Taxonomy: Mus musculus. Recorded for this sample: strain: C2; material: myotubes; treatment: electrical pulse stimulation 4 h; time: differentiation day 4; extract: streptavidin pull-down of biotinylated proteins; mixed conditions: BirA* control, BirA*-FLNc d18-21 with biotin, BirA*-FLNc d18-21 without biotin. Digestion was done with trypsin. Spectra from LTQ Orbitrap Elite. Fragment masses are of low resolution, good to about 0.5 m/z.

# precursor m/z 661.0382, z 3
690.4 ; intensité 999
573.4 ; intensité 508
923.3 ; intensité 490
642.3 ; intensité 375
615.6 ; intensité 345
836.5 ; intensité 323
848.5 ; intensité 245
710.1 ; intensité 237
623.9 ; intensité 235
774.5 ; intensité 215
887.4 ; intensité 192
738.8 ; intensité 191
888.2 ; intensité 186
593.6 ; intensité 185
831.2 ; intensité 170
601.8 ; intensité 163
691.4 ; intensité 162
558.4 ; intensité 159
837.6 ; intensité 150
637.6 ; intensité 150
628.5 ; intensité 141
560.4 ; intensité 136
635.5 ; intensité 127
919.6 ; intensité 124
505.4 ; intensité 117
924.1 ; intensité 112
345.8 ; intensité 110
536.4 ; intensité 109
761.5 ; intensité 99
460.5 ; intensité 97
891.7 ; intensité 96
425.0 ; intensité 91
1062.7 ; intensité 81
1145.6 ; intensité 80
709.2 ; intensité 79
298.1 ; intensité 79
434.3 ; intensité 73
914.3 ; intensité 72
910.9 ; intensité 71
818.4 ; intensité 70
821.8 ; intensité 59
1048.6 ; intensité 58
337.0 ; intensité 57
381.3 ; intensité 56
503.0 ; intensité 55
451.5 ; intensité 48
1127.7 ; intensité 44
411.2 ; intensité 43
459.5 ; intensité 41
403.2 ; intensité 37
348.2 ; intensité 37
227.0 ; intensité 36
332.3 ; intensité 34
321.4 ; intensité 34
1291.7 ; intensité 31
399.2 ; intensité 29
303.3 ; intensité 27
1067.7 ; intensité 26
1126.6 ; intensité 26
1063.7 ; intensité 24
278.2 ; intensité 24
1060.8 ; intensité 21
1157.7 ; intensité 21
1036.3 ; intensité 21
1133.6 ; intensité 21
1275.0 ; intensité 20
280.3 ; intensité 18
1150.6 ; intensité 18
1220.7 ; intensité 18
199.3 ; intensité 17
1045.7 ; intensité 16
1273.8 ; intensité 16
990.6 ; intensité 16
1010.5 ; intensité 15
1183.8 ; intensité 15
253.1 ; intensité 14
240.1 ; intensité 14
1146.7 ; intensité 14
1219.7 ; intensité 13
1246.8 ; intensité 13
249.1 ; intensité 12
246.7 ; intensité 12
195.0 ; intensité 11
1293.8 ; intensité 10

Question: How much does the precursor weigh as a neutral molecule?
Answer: 1980.093 Da, found by subtracting 1.00728 from the m/z and multiplying the difference by 3.

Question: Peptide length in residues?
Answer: It contains 20 residues.

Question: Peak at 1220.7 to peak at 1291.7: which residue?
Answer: The gap amounts to 71.0; the matching residue is alanine (A) at residue mass 71.0.

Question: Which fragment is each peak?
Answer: 303.3 = b3-H2O | 345.8 = y7++ | 348.2 = y3 | 381.3 = y8++ | 425.0 = y9++ | 434.3 = b4 | 451.5 = y10-H2O++ | 460.5 = y10++ | 505.4 = b5 | 536.4 = y5 | 558.4 = b11-H2O++ | 573.4 = y12++ | 593.6 = y6 | 601.8 = b12-H2O++ | 623.9 = y13++ | 637.6 = b13-H2O++ | 690.4 = y7 | 691.4 = y7 13C | 738.8 = y15++ | 761.5 = y8 | 831.2 = y17++ | 836.5 = b8 | 837.6 = b8 13C | 848.5 = y9 | 887.4 = y18++ | 919.6 = y10 | 923.3 = y19++ | 1048.6 = y11 | 1062.7 = b10 | 1063.7 = b10 13C | 1127.7 = y12-H2O | 1133.6 = b11 | 1145.6 = y12 | 1146.7 = y12 13C | 1220.7 = b12 | 1291.7 = b13

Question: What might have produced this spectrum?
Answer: K[+8.0142]ALLATETPEASAPGTSGK[+8.0142]K[+8.0142]
Certainty: confident

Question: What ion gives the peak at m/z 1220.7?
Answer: Ion b12 is the peak at m/z 1220.7: the first 12 residues (KALLATETPEAS), charge 1+.